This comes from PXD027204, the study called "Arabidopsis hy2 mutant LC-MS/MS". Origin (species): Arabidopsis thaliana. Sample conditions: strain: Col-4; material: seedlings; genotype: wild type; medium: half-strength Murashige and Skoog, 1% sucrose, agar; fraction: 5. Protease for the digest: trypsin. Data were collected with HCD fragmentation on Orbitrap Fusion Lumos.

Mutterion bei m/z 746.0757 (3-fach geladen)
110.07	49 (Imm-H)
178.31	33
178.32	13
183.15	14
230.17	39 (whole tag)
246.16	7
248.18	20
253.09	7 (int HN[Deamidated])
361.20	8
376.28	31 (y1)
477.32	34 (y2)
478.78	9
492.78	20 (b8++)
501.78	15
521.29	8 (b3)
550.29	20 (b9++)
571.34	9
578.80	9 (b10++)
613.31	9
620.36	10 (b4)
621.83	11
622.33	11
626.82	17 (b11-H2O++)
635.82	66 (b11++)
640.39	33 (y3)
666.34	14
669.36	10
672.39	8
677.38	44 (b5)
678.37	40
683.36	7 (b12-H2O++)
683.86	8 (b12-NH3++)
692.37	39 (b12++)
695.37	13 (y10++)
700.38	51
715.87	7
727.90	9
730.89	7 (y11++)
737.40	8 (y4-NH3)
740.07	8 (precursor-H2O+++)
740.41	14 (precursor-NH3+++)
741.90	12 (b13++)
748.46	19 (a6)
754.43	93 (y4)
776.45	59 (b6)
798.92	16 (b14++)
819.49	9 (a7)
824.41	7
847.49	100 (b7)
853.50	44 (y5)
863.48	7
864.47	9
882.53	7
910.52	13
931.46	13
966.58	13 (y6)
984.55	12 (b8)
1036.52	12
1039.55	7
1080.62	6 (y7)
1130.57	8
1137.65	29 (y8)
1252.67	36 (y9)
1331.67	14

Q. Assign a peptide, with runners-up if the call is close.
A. [TMT6plex]-FGSVGVAHN[Deamidated]GNLVNYTK[TMT6plex]
P(correct): 99%
Could also be: none found

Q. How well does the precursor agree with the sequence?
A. Calculated m/z: 746.0757; error: 0.0 ppm.

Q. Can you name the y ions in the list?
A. y1, y2, y3, y4, y5, y6, y7, y8, y9, y10 and y11.

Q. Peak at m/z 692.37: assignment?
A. m/z 692.37 is identified as b12++, representing the first 12 residues (FGSVGVAHNGNL), charge 2+.